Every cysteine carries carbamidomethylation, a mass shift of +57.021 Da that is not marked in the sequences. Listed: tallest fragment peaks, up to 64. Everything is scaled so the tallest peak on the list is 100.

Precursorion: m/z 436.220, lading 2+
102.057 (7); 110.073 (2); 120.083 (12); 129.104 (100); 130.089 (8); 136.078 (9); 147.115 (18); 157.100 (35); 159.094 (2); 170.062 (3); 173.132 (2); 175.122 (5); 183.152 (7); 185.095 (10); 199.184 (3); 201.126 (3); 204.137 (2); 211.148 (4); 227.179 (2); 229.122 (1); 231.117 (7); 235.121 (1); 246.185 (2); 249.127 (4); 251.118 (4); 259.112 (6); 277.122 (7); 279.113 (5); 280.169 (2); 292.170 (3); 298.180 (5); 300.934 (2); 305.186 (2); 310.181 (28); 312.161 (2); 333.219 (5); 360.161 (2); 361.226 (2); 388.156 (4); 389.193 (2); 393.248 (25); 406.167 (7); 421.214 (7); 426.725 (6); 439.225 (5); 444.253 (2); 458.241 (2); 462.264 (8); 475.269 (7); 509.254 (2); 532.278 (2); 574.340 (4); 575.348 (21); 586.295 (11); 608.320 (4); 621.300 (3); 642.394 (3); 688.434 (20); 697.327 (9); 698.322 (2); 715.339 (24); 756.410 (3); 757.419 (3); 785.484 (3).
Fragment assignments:
147.115 y1+
310.181 y2+
439.225 y3+
586.295 y4+
715.339 y5+
157.100 b2+
130.089 y1-NH3+
292.170 y2-H2O+
421.214 y3-H2O+
697.327 y5-H2O+
129.104 a2+
201.126 internal VE-CO
229.122 internal VE
249.127 internal EF-CO
259.112 internal EF-H2O
277.122 internal EF
388.156 internal EFE-H2O
406.167 internal EFE
102.057 imm(E)
120.083 imm(F)
136.078 imm(Y)
Call: GVEFEYK, 0.99
PTMs: none; Calculated mass: 870.4123 Da; Share of listed intensity explained: 60%; Protein's organism: Brochothrix thermosphacta; Order not fixed by the main ion series: G1-V2
Likely co-fragmented peptide: SPLIESVK/2 at m/z 436.76, with b2+ 185.095, y2+ 246.185, b3+ 298.180, y3+ 333.219, y4+ 462.264, y5+ 575.348, y6+ 688.434, y7+ 785.484

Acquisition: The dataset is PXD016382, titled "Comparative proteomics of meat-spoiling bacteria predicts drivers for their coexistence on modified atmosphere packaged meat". Recorded for this sample: material: bacterial cells; medium: meat simulation medium; time: exponential growth phase. The protease used was trypsin. The peptide ions were fragmented by HCD; the mass spectrometer was Q Exactive HF-X.